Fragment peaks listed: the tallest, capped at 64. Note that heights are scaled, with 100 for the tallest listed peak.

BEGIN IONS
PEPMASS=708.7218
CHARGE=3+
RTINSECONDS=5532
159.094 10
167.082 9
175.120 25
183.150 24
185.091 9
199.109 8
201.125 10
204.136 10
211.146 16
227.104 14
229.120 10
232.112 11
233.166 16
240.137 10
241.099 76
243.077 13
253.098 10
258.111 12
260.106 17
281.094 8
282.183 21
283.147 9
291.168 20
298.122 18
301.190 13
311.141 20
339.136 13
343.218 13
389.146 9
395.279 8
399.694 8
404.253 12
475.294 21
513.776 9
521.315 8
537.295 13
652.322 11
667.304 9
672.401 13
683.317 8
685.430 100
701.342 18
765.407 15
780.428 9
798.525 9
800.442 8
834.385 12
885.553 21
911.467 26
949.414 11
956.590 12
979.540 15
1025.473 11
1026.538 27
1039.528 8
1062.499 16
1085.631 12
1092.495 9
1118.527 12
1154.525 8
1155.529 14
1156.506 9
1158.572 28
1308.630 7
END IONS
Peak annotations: y2 (204.136) | y3 (291.168) | y4 (404.253) | y5 (475.294) | y7 (685.430) | y7++ (343.218) | y8 (798.525) | y9 (885.553) | y10 (956.590) | y11 (1085.631) | b2 (260.106) | b3 (389.146) | b7++ (399.694) | b8 (911.467) | b9 (1039.528) | b6-H2O (683.317) | b12-H2O (1308.630) | a2 (232.112) | int(PIA) (282.183) | immonium W (159.094)
Matches:
#1 GW[Oxidation]EKPSPIQEASIPIALSGK (confidence 75%)
Neutral mass: 2123.144 Da

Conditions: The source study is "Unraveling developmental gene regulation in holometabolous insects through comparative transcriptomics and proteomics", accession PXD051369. The sample derives from Bombyx mori. The proteins were cleaved with trypsin. Acquired on Orbitrap Exploris 480 with HCD.